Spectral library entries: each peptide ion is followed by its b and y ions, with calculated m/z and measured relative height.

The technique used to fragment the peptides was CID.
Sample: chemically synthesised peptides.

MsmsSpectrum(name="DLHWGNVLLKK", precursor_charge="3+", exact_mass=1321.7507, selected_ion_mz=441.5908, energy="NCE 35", mzs=[138.108, 147.113, 194.650, 229.118, 251.192, 275.208, 276.632, 300.726, 357.747, 362.164, 366.177, 386.258, 388.292, 411.698, 468.240, 479.298, 501.376, 524.782, 547.827, 552.257, 600.444, 604.369, 609.278, 714.487, 723.321, 771.509, 822.389, 935.473, 957.588, 1048.557], intensities=[1, 3, 1, 5, 13, 4, 1, 7, 3, 5, 46, 10, 50, 19, 3, 47, 55, 2, 100, 3, 6, 4, 7, 1, 24, 1, 29, 2, 1, 3], ion=["y2++", "y1", "y3++", "b2", "y4++", "y2", "b4++", "y5++", "y6++", "b6++", "b3", "y7++", "y3", "b7++", "b8++", "y8++", "y4", "b9++", "y9++", "b4", "y5", "y10++", "b5", "y6", "b6", "y7", "b7", "b8", "y8", "b9"])

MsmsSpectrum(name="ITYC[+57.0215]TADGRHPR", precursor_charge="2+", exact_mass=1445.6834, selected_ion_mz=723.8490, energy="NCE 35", mzs=[215.139, 272.172, 369.194, 378.202, 404.712, 409.231, 455.236, 519.737, 535.251, 538.233, 565.332, 588.267, 616.783, 622.353, 636.793, 639.281, 667.307, 710.318, 737.380, 808.417, 825.345, 882.366, 909.465, 1038.467, 1069.496, 1175.526, 1232.559, 1272.579], intensities=[1, 11, 1, 1, 1, 18, 2, 1, 4, 4, 1, 3, 7, 100, 2, 2, 5, 2, 1, 3, 25, 1, 1, 16, 1, 15, 1, 2], ion=["b2", "y2", "y6++", "b3", "y7++", "y3", "y8++", "b9++", "y9++", "b4", "y4", "b10++", "y10++", "y5", "b11++", "b5", "y11++", "b6", "y6", "y7", "b7", "b8", "y8", "b9", "y9", "b10", "y10", "b11"])

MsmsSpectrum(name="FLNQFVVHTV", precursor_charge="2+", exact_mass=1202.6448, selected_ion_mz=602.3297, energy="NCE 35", mzs=[219.134, 261.160, 356.193, 375.203, 415.232, 455.261, 472.253, 493.266, 503.261, 528.795, 543.790, 554.330, 650.330, 701.398, 749.398, 829.457, 848.466, 943.500, 985.525, 1056.584, 1086.573], intensities=[5, 30, 55, 14, 1, 55, 41, 11, 32, 9, 69, 76, 32, 61, 34, 30, 36, 100, 16, 2, 1], ion=["y2", "b2", "y3", "b3", "y7++", "y4", "y8++", "b8++", "b4", "y9++", "b9++", "y5", "b5", "y6", "b6", "y7", "b7", "y8", "b8", "y9", "b9"])

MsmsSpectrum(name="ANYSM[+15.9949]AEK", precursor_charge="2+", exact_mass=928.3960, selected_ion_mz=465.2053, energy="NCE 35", mzs=[147.113, 186.087, 247.618, 276.155, 291.134, 349.151, 372.665, 429.687, 436.183, 494.228, 581.260, 654.255, 744.323, 783.298, 858.366], intensities=[68, 25, 9, 19, 28, 12, 56, 27, 100, 83, 99, 50, 99, 50, 10], ion=["y1", "b2", "y4++", "y2", "y5++", "b3", "y6++", "y7++", "b4", "y4", "y5", "b6", "y6", "b7", "y7"])

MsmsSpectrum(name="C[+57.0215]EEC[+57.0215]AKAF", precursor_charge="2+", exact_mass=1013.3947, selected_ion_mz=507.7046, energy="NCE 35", mzs=[166.086, 218.631, 237.123, 290.081, 298.647, 363.168, 365.218, 389.647, 419.123, 425.165, 427.689, 436.255, 579.154, 596.286, 650.191, 725.329, 778.286, 849.323, 854.371], intensities=[34, 1, 51, 43, 1, 2, 33, 17, 24, 100, 1, 25, 13, 35, 47, 78, 66, 59, 3], ion=["y1", "y4++", "y2", "b2", "y5++", "y6++", "y3", "b6++", "b3", "b7++", "y7++", "y4", "b4", "y5", "b5", "y6", "b6", "b7", "y7"])

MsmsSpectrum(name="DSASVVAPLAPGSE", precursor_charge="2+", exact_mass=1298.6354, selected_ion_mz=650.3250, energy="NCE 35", mzs=[203.066, 235.092, 274.103, 292.114, 361.135, 389.167, 460.204, 559.272, 573.288, 630.309, 670.341, 727.362, 741.378, 840.446, 911.483, 939.515, 1008.536, 1026.547, 1065.557, 1097.584, 1152.589, 1184.616], intensities=[1, 7, 1, 1, 1, 27, 20, 51, 4, 79, 100, 4, 97, 28, 32, 3, 1, 1, 1, 1, 15, 1], ion=["b2", "y2", "b3", "y3", "b4", "y4", "y5", "b6", "y6", "b7", "y7", "b8", "y8", "y9", "b10", "y10", "b11", "y11", "b12", "y12", "b13", "y13"])

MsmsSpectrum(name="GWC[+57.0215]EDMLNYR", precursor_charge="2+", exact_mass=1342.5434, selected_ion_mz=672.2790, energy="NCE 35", mzs=[244.108, 338.182, 404.139, 406.192, 452.225, 470.713, 533.181, 550.729, 565.309, 643.768, 648.208, 696.350, 779.249, 811.377, 892.333, 940.419, 1006.376, 1100.450, 1169.439], intensities=[11, 22, 16, 2, 41, 2, 9, 100, 27, 6, 12, 17, 16, 30, 30, 48, 14, 40, 5], ion=["b2", "y2", "b3", "y6++", "y3", "y7++", "b4", "y8++", "y4", "y9++", "b5", "y5", "b6", "y6", "b7", "y7", "b8", "y8", "b9"])

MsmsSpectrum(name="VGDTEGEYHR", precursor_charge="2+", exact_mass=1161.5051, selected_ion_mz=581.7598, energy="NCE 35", mzs=[175.119, 272.124, 312.178, 331.156, 373.172, 395.678, 446.201, 475.241, 494.704, 502.214, 503.715, 532.226, 559.236, 604.284, 661.305, 688.278, 790.348, 851.342, 891.396, 988.401, 1006.422, 1063.444], intensities=[7, 10, 15, 1, 8, 1, 41, 45, 10, 17, 46, 58, 4, 13, 100, 9, 35, 5, 18, 19, 8, 7], ion=["y1", "b3", "y2", "y5++", "b4", "y6++", "y7++", "y3", "b9++", "b5", "y8++", "y9++", "b6", "y4", "y5", "b7", "y6", "b8", "y7", "b9", "y8", "y9"])

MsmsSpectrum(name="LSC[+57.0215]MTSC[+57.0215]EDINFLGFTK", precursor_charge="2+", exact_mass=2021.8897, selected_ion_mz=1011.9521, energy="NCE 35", mzs=[361.154, 395.229, 452.250, 470.269, 492.194, 565.334, 592.303, 593.242, 672.319, 680.274, 712.403, 715.835, 766.359, 826.446, 831.879, 840.305, 911.894, 939.530, 955.410, 969.347, 1054.557, 1084.374, 1183.599, 1197.458, 1311.501, 1343.630, 1430.662, 1458.570, 1531.710, 1571.654, 1628.675, 1662.750, 1775.744, 1822.781, 1876.791, 1909.813], intensities=[5, 5, 42, 1, 4, 30, 1, 6, 1, 4, 30, 1, 1, 88, 1, 6, 45, 30, 9, 12, 53, 18, 55, 27, 13, 63, 100, 20, 66, 34, 9, 19, 16, 1, 6, 1], ion=["b3", "y3", "y4", "y8++", "b4", "y5", "y10++", "b5", "y11++", "b6", "y6", "y12++", "y13++", "y7", "y14++", "b7", "y15++", "y8", "y16++", "b8", "y9", "b9", "y10", "b10", "b11", "y11", "y12", "b12", "y13", "b13", "b14", "y14", "b15", "y15", "b16", "y16"])

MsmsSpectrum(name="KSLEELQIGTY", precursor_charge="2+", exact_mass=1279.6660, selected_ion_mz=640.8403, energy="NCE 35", mzs=[182.081, 216.134, 283.129, 294.155, 329.218, 340.150, 453.234, 458.261, 471.269, 499.779, 550.303, 581.293, 587.304, 694.377, 700.388, 823.420, 828.446, 941.530, 952.462, 998.552, 1065.546, 1099.599, 1152.578], intensities=[4, 1, 10, 1, 2, 14, 20, 9, 3, 4, 100, 16, 14, 10, 23, 4, 42, 62, 3, 18, 1, 24, 1], ion=["y1", "b2", "y2", "b5++", "b3", "y3", "y4", "b4", "b8++", "b9++", "b10++", "y5", "b5", "y6", "b6", "y7", "b7", "b8", "y8", "b9", "y9", "b10", "y10"])